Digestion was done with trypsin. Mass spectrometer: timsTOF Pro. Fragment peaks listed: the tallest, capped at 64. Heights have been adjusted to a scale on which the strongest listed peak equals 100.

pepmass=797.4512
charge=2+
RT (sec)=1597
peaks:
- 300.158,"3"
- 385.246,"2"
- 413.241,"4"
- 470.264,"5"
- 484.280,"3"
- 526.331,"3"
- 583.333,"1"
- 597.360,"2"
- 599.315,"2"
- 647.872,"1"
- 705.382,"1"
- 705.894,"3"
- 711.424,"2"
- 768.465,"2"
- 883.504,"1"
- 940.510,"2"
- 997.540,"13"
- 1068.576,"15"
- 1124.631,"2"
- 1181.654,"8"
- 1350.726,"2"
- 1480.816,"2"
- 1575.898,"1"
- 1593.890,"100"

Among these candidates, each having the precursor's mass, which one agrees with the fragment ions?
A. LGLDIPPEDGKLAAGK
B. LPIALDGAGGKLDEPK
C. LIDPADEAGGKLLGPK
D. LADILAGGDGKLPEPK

Option D. In terms of matched b and y ions, the counts are 1 for A, 2 for B, 3 for C and 16 for D.

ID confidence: confident, 99%
Annotated peaks: prec 1593.890 | y11 1068.576 | y10 997.540 | y12 1181.654 | y4 470.264 | b4 413.241 | b3 300.158 | b5 526.331 | y7 768.465 | y9 940.510 | a4 385.246 | b12 1124.631 | b6 597.360 | b14 1350.726 | y15 1480.816 | y8 883.504 | y14++ 705.382 | y13++ 647.872